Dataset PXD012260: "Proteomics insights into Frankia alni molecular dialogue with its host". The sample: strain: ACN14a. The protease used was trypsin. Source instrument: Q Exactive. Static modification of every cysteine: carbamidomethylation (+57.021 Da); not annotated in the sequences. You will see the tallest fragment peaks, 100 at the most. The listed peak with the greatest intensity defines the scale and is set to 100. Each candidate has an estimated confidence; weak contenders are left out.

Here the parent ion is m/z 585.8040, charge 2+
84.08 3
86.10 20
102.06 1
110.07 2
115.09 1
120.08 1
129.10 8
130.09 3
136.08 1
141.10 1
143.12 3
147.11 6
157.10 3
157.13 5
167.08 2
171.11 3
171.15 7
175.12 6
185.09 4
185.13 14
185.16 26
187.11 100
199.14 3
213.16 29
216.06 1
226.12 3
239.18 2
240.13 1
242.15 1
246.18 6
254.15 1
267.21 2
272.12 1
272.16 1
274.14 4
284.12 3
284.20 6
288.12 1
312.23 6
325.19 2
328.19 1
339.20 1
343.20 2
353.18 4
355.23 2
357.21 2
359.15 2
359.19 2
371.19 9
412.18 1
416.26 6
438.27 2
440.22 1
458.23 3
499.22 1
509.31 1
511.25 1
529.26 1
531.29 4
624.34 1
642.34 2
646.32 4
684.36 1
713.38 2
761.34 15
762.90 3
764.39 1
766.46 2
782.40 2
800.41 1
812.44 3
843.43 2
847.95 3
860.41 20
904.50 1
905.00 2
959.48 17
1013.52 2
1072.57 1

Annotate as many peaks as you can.
187.11 = y2 +PA | 274.14 = y3 +S | 371.19 = y4 +P | 458.23 = y5 +S | 529.26 = y6 +A | 185.13 = b2 +LA | 284.20 = b3 +V | 355.23 = b4 +A | 642.34 = b7 +TAD | 713.38 = b8 +A | 800.41 = b9 +S | 353.18 = y4-H2O | 440.22 = y5-H2O | 511.25 = y6-H2O | 438.27 = b5-H2O | 509.31 = b6-H2O | 624.34 = b7-H2O | 782.40 = b9-H2O | 157.13 = a2 | 143.12 = internal AV-CO | 157.10 = internal SP-CO | 167.08 = internal SP-H2O | 171.11 = internal AV | 185.09 = internal SP | 242.15 = internal AVA | 272.12 = internal SPS | 288.12 = internal TAD | 343.20 = internal AVAT | 359.15 = internal ATAD | 86.10 = imm(L/I)

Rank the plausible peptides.
LAVATADASPSPA
Conf.: 99%
Likely also present: VLVVDDDAAVR [z=2] - 175.12 = y1 | 213.16 = b2 | 312.23 = b3 | 416.26 = y4 | 531.29 = y5 | 646.32 = y6 | 761.34 = y7 | 860.41 = y8 | 959.48 = y9 | 1072.57 = y10